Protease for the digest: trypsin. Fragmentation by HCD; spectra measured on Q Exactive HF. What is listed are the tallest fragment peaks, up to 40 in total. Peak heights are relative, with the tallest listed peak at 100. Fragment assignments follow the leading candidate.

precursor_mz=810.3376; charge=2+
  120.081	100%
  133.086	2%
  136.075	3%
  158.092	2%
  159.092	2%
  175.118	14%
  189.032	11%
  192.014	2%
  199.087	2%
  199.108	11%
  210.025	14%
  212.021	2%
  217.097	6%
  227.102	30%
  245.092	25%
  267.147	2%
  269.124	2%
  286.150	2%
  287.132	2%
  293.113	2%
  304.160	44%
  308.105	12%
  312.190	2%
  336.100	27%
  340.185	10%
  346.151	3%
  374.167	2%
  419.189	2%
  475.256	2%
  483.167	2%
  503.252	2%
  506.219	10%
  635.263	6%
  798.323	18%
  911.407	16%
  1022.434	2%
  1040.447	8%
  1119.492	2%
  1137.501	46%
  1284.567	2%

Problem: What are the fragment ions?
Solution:
| m/z | ion |
|---|---|
| 175.118 | y1 +R |
| 304.160 | y2 +E |
| 419.189 | y3 +D |
| 506.219 | y4 +S |
| 635.263 | y5 +E |
| 798.323 | y6 +Y |
| 911.407 | y7 +I |
| 1040.447 | y8 +E |
| 1137.501 | y9 +P |
| 1284.567 | y10 +F |
| 189.032 | b1 +[Formyl]-C[Carbamidomethyl] |
| 336.100 | b2 +F |
| 483.167 | b3 +F |
| 158.092 | y1-NH3 |
| 286.150 | y2-H2O |
| 287.132 | y2-NH3 |
| 1022.434 | y8-H2O |
| 1119.492 | y9-H2O |
| 308.105 | a2 |
| 199.108 | internal-PE-CO |
| 227.102 | internal-PE |
| 293.113 | internal-YE |
| 340.185 | internal-PEI |
| 374.167 | internal-FPE |
| 503.252 | internal-PEIY |
| 120.081 | imm. F |
| 136.075 | imm. Y |

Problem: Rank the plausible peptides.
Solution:
#1 [Formyl]-C[Carbamidomethyl]FFPEIYESDER (very likely, 90%)

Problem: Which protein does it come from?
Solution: Inactive poly [ADP-ribose] polymerase RCD1 (RCD1, Q8RY59), residues 160 to 171 (other genes whose proteins hold it: 4).

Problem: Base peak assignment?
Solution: The annotation at m/z 120.081 is imm. F, which stands for the immonium ion of phenylalanine.

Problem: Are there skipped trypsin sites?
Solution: Missed cleavages: none.

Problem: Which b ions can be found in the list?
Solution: b1, b2 and b3.